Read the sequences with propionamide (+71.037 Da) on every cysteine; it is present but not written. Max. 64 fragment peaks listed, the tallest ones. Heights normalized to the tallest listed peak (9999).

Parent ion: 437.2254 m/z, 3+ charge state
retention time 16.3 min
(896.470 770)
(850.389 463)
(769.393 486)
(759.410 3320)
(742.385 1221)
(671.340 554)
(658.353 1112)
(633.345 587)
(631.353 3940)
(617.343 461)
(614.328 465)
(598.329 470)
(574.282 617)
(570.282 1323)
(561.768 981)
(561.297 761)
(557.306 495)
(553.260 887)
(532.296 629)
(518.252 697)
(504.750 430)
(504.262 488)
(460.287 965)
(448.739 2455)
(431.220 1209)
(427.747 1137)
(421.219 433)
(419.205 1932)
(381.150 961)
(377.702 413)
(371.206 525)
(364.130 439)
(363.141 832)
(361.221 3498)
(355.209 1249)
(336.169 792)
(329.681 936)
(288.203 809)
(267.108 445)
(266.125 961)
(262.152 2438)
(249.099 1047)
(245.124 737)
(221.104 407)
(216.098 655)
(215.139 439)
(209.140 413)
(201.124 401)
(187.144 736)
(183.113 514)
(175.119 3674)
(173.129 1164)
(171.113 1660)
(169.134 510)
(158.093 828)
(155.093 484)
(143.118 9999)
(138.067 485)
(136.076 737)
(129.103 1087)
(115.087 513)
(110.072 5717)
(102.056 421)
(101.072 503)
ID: GLNEHQGNVVSR [0.99]
Mods: none
Elemental formula: C53H88N20O19
What each peak is: Imm-Q (101.07) | Imm-E (102.06) | Imm-H (110.07) | a2 (143.12) | y1-NH3 (158.09) | b2 (171.11) | y1 (175.12) | y2-NH3 (245.12) | internal EH-H2O (249.10) | y2 (262.15) | internal HQ (266.13) | internal EH (267.11) | y3 (361.22) | internal NEH-H2O (363.14) | y7-H2O^2+ (371.21) | internal NEH (381.15) | p-H2O^3+ (431.22) | y8^2+ (448.74) | y4 (460.29) | y9-NH3^2+ (504.75) | y5-NH3 (557.31) | y10-NH3^2+ (561.77) | y10^2+ (570.28) | y6-NH3 (614.33) | y6 (631.35) | y7-NH3 (742.39) | y7 (759.41) | b8 (850.39) | y8 (896.47)

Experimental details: The digestion used trypsin. Recorded on Q Exactive.